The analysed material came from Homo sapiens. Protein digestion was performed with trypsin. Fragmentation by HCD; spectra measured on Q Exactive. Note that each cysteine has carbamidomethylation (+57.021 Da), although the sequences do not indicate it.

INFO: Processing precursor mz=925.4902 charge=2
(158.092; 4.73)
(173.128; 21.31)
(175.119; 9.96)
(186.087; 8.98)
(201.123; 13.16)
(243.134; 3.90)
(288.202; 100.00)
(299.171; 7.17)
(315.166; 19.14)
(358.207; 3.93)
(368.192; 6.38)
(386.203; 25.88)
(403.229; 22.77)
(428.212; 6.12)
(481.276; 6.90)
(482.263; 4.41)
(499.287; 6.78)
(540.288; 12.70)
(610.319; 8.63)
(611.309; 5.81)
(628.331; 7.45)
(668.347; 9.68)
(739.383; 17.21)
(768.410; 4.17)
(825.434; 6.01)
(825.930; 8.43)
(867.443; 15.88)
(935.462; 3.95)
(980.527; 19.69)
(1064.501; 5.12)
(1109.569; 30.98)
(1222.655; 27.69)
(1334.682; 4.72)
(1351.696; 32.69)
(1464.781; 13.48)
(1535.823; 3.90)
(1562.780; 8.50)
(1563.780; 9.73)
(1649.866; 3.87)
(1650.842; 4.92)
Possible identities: {"TVNALEIELQAQHN[Deamidated]LR": "99%"}
Chemical formula: C79H132N24O27
Precursor error: -1.9 ppm
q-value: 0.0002
Order taken from the database: T1-V2
Peak assignments:
| m/z | ion |
|---|---|
| 288.202 | y2 |
| 1351.696 | y11 |
| 1109.569 | y9 |
| 1222.655 | y10 |
| 386.203 | b4 |
| 403.229 | y3 |
| 173.128 | a2 |
| 980.527 | y8 |
| 315.166 | b3 |
| 739.383 | y6 |
| 867.443 | y7 |
| 1464.781 | y12 |
| 201.123 | b2 |
| 540.288 | y4 |
| 175.119 | y1 |
| 1563.780 | b14 13C |
| 668.347 | y5 |
| 186.087 | int(NA) |
| 610.319 | b6-H2O |
| 1562.780 | b14 |
| 825.930 | y14++ 13C |
| 628.331 | b6 |
| 299.171 | int(NAL) |
| 481.276 | b5-H2O |
| 499.287 | b5 |
| 368.192 | b4-H2O |
| 428.212 | int(NALE) |
| 825.434 | y14++ |
| 611.309 | b6-NH3 |
| 158.092 | y1-NH3 |
| 482.263 | b5-NH3 |
| 768.410 | y13++ |
| 358.207 | a4 |
| 243.134 | int(LE) |
| 1535.823 | y13 |
| 1649.866 | y14 |